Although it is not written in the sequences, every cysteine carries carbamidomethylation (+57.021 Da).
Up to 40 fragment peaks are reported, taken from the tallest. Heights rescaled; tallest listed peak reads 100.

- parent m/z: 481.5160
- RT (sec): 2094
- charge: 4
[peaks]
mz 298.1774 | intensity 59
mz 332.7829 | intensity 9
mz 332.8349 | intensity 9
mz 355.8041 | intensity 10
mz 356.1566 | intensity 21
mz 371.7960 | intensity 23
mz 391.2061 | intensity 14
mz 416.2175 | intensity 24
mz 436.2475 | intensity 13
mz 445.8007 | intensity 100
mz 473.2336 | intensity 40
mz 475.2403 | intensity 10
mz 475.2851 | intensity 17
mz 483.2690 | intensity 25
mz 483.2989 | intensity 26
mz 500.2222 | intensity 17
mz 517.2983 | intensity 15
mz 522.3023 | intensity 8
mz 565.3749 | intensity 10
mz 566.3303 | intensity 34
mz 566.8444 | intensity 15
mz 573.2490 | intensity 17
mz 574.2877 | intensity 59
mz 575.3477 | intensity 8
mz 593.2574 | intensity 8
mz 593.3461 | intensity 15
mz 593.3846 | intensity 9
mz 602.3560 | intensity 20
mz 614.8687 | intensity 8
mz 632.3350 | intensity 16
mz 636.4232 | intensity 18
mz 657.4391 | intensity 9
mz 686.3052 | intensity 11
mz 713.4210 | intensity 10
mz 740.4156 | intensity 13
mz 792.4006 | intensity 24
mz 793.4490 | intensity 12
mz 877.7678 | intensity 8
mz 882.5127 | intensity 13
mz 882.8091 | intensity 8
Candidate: AAEKPISLAHIAFTGPDGK - toss-up
Explained peaks: 298.1774 is int(PIS), 574.2877 is y6, 473.2336 is y5, 566.3303 is b11(2+), 416.2175 is y4, 792.4006 is y8, 593.3461 is b12-17(2+), 793.4490 is b8-17

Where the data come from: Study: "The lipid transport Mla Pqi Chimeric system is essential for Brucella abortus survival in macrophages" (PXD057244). The sample analysed here came from Brucella abortus. The study characterises Mpc, a lipid transport complex with homology to the Mla and Pqi systems, in Brucella abortus, looking at its roles in envelope stress tolerance, macrophage survival and outer membrane vesicle lipid composition. This proteomics dataset is a Strep-tag pull-down of MpcA from a strain carrying chromosomal MpcA-StrepTag, used to identify its interaction partners. Sample details: material: cell lysate; extract: Strep-tag affinity pull-down of MpcA (MagStrep XT beads). The sample was digested using trypsin. The mass spectrometer was timsTOF Pro.